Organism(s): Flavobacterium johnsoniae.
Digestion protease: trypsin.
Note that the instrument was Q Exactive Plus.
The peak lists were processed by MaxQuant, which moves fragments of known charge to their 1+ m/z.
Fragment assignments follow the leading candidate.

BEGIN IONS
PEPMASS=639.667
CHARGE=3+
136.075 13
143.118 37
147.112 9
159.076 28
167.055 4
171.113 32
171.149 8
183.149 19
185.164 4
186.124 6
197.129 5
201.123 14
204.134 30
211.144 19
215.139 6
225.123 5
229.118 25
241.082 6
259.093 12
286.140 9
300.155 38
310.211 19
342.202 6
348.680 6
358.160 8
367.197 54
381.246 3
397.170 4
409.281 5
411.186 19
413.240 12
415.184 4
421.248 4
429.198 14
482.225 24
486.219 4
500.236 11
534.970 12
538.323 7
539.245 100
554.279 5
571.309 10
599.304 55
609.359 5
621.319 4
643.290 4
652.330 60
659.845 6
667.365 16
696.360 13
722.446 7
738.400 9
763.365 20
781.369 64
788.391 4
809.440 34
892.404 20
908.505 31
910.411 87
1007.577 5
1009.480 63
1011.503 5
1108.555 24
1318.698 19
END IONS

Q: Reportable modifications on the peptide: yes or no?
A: Yes, list carbamidomethylation on E5.

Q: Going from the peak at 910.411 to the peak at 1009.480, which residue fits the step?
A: Observed 99.069, residue mass 99.068, matched to valine (V).

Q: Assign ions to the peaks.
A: 147.112 is y1 | 204.134 is y2 | 367.197 is y3 | 482.225 is y4 | 539.245 is y5 | 652.330 is y6 | 781.369 is y7 | 910.411 is y8 | 1009.480 is y9 | 1108.555 is y10 | 1318.698 is y12 | 659.845 is y12++ | 171.113 is b2 | 300.155 is b3 | 413.240 is b4 | 599.304 is b5 | 696.360 is b6 | 809.440 is b7 | 908.505 is b8 | 1007.577 is b9 | 186.124 is y2-H2O | 763.365 is y7-H2O | 892.404 is y8-H2O | 143.118 is a2 | 571.309 is a5 | 183.149 is PL-CO internal | 201.123 is VE-CO internal | 211.144 is PL internal | 229.118 is VE internal | 241.082 is EE-H2O internal | 259.093 is EE internal | 286.140 is LGD internal | 310.211 is PLV internal | 342.202 is VEL internal | 358.160 is VEE internal | 409.281 is PLVV internal | 411.186 is ELE[Carbamidomethyl]-H2O internal | 415.184 is ELGD internal | 429.198 is ELE[Carbamidomethyl] internal | 538.323 is PLVVE internal | 667.365 is PLVVEE internal | 136.075 is Y immonium

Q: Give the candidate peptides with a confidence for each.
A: AVELE[Carbamidomethyl]PLVVEELGDYGK (90%)

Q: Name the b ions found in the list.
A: b2, b3, b4, b5, b6, b7, b8 and b9.

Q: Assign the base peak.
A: At m/z 539.245: y5, corresponding to the last 5 residues (GDYGK), charge 1+.

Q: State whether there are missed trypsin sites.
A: Missed sites: 0.